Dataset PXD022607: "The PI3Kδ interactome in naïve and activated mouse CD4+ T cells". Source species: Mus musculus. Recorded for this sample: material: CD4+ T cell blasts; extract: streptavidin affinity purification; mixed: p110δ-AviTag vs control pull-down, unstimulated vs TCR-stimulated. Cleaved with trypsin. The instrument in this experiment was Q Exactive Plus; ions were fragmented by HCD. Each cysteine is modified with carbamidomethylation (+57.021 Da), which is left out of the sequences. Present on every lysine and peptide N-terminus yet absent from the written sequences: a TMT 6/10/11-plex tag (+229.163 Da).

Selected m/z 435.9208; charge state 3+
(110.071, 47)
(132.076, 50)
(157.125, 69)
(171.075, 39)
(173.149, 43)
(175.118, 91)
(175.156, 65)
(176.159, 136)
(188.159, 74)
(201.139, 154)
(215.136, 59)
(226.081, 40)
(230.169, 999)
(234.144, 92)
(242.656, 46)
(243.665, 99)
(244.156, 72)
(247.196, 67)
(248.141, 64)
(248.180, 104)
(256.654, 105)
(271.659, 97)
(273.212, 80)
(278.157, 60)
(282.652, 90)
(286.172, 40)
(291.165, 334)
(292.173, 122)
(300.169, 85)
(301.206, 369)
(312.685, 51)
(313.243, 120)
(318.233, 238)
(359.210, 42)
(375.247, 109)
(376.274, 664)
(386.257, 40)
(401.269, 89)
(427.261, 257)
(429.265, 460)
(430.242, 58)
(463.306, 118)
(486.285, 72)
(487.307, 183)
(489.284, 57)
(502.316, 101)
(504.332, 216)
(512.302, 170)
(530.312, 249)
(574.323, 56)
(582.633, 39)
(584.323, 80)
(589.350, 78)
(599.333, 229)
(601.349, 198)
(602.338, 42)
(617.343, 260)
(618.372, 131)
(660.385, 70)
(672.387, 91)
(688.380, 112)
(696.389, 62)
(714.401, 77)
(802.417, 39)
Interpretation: AQTSANQK - 99%
Mods: only the fixed ones
Formula: C49[13C]8H98N14[15N]2O18
Monoisotopic mass: 1304.7454 Da
Error: -3.7 ppm
Explained intensity: 57%
From protein: Exosome complex component RRP45 (Exosc9, Q9JHI7)
Taxon: Mus musculus
Measured neutral mass: 1304.741 Da
Ions assigned:
(110.071, 47) none
(132.076, 50) none
(157.125, 69) none
(171.075, 39) none
(173.149, 43) none
(175.118, 91) none
(175.156, 65) none
(176.159, 136) none
(188.159, 74) none
(201.139, 154) none
(215.136, 59) none
(226.081, 40) none
(230.169, 999) tag ion
(234.144, 92) none
(242.656, 46) none
(243.665, 99) none
(244.156, 72) y2-17(2+)
(247.196, 67) none
(248.141, 64) none
(248.180, 104) none
(256.654, 105) none
(271.659, 97) none
(273.212, 80) a1
(278.157, 60) none
(282.652, 90) none
(286.172, 40) none
(291.165, 334) none
(292.173, 122) none
(300.169, 85) none
(301.206, 369) b1
(312.685, 51) none
(313.243, 120) none
(318.233, 238) none
(359.210, 42) none
(375.247, 109) none
(376.274, 664) y1
(386.257, 40) none
(401.269, 89) a2
(427.261, 257) none
(429.265, 460) b2
(430.242, 58) parent-17(3+)
(463.306, 118) none
(486.285, 72) none
(487.307, 183) y2-17
(489.284, 57) none
(502.316, 101) a3
(504.332, 216) y2
(512.302, 170) b3-18
(530.312, 249) b3
(574.323, 56) none
(582.633, 39) none
(584.323, 80) none
(589.350, 78) a4
(599.333, 229) b4-18
(601.349, 198) y3-17
(602.338, 42) none
(617.343, 260) b4
(618.372, 131) y3
(660.385, 70) a5
(672.387, 91) y4-17
(688.380, 112) b5
(696.389, 62) none
(714.401, 77) none
(802.417, 39) b6